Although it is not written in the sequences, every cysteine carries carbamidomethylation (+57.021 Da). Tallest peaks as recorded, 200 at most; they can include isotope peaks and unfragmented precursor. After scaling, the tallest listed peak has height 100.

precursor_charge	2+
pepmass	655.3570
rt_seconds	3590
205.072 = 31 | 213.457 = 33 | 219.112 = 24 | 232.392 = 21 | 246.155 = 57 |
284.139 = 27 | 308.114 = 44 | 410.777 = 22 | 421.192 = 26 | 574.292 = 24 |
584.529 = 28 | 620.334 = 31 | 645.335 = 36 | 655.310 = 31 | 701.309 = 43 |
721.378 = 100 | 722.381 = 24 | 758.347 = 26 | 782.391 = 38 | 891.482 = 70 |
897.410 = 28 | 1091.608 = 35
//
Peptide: AFSLK(ac)TSTSAVR
Assignment confidence: probable
PTMs: acetylation on K5; Chemical formula: C57H96N16O19; Error: -3.3 ppm; Explained intensity: 36%; Bonds covered: 4 of 11; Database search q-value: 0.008; Species: Homo sapiens; Measured neutral mass: 1308.699 Da; Order taken from the database: A1-F2, S3-L4, S7-R12
Fragment matches: 620.334 y6+; 721.378 y7+ +T; 891.482 y8+ +K(ac); 1091.608 y10+ +SL; 219.112 b2+ +AF; 722.381 y7+ M+1

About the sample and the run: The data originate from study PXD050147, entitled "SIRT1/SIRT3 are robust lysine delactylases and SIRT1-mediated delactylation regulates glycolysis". The origin of the sample is Homo sapiens. Recorded for this sample: strain: HepG2; material: cells; health: hepatoblastoma; genotype: wild type; extract: lysine acetylation peptide enrichment (pan anti-Kac). The digest was prepared with trypsin. Precursors were fragmented using HCD; instrument: Q Exactive HF.